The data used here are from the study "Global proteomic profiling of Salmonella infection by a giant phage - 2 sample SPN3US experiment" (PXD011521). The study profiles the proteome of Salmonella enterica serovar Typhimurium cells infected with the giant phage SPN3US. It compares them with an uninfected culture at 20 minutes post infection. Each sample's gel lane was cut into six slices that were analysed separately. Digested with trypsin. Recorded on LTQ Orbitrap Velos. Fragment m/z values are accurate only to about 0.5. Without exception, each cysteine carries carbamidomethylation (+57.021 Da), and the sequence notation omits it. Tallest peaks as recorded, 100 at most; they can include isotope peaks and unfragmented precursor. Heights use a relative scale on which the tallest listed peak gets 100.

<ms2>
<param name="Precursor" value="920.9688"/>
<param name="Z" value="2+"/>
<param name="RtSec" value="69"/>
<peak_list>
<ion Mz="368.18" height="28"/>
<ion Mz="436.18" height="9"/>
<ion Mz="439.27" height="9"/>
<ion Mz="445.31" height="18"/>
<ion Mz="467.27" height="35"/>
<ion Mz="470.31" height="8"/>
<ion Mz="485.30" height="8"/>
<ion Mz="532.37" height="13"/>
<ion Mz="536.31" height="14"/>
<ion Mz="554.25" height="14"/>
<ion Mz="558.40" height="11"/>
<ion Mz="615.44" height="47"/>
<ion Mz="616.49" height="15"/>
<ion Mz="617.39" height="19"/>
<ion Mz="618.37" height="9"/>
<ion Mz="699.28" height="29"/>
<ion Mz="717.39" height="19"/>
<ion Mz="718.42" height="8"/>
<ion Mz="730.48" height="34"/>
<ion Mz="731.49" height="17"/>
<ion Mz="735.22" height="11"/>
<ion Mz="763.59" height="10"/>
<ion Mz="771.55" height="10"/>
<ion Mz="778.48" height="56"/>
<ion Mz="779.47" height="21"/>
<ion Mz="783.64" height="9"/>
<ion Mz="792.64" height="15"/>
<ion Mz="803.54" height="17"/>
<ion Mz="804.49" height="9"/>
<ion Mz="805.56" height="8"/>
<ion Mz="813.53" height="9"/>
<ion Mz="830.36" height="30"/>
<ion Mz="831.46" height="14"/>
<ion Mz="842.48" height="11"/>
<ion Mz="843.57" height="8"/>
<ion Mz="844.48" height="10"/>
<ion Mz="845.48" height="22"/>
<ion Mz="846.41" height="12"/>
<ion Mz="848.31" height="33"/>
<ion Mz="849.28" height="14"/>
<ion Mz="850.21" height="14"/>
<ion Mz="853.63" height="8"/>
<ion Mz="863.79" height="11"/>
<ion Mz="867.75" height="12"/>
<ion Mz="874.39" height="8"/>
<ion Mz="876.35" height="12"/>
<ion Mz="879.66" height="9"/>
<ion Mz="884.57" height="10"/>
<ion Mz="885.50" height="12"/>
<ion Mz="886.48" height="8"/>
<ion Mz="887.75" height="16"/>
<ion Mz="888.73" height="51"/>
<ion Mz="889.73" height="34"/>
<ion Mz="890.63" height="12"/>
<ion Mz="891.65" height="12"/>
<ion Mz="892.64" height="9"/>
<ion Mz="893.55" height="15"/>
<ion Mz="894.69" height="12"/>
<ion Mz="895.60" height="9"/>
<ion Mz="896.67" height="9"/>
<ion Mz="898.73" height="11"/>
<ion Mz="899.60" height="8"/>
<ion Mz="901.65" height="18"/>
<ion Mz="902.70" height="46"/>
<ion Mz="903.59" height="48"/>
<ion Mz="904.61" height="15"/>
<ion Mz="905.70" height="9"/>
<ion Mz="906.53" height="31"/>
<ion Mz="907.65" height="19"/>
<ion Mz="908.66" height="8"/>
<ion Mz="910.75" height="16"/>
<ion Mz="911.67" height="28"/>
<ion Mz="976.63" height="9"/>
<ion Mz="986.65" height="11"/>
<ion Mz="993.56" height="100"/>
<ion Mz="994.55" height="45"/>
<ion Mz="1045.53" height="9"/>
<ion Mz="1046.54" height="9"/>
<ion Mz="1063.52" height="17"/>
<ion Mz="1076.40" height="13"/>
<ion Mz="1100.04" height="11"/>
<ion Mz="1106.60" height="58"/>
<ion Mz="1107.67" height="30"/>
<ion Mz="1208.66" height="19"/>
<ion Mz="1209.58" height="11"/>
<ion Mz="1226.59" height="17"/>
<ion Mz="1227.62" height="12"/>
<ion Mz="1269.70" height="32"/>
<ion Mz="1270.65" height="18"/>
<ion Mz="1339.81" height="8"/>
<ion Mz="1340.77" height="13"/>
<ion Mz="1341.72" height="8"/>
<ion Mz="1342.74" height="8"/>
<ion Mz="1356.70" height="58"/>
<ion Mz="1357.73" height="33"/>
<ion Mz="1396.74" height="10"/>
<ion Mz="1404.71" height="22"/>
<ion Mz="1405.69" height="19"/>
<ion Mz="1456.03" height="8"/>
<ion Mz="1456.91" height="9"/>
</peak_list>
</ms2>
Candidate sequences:
1. EQQVSYLSQYGLNLAK 99%
Modifications: none; Calculated monoisotopic mass: 1839.9367 Da; Mass error: -7.4 ppm; Matched intensity: 48%
What each peak is: y9 (993.56); y12 (1356.70); y10 (1106.60); y7 (778.48); y6 (615.44); y9 isotope (994.55); b4-H2O (467.27); y12 isotope (1357.73); b7 (848.31); y11 (1269.70); y8 (906.53); y10 isotope (1107.67); b7-H2O (830.36); b3-H2O (368.18); y7 isotope (779.47); b6-H2O (717.39); b10-H2O (1208.66); y8 isotope (907.65); y4 (445.31); y11 isotope (1270.65); b10 (1226.59); b9 (1063.52); y14++ (792.64); y6 isotope (616.49); b7 isotope (849.28); b5-H2O (554.25); b10 isotope (1227.62); b6 (735.22); y5 (558.40); b12 (1396.74); b9-H2O (1045.53); b4 (485.30)